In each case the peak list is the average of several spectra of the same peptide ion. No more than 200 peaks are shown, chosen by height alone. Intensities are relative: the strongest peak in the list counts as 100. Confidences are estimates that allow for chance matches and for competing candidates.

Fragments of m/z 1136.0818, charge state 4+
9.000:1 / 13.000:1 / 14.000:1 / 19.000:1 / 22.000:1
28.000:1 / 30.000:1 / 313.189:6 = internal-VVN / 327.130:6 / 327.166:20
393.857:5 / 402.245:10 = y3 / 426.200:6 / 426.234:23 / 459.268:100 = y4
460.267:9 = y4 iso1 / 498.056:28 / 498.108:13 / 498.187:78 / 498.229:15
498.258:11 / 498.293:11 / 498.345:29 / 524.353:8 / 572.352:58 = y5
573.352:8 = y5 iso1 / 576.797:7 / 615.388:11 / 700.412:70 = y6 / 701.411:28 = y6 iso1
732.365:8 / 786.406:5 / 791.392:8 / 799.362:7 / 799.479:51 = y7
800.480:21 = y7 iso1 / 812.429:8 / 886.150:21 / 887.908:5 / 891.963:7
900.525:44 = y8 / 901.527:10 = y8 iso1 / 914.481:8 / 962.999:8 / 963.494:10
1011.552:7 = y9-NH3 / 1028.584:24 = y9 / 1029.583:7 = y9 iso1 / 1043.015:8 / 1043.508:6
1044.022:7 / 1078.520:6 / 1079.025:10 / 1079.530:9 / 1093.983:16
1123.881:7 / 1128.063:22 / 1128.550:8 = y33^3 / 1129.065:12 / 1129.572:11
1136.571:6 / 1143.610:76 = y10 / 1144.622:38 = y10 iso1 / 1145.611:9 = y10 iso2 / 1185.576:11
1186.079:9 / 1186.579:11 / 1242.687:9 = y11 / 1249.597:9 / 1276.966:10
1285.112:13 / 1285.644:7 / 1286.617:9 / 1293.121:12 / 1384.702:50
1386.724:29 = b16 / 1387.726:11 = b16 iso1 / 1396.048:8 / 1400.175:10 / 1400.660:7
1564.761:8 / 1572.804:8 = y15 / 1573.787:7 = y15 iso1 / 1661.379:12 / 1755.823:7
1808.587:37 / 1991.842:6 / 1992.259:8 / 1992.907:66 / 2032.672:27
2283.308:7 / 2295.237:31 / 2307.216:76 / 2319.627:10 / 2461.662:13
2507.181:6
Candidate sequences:
1. LSSTAALAAATTVNGGTVHFKGEVVNAAC(cam)AVDAGSVDQTVQLGQVR, probability 90%
Modified residues: carbamidomethylation on C29
Calculated monoisotopic mass: 4540.2980 Da
Species: Escherichia coli
Order not fixed by the main ion series: L1-V13, N14-G16, T17-V31, D32-S35, Q44-R46

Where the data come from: The sample was obtained from Escherichia coli. Fragmentation by HCD.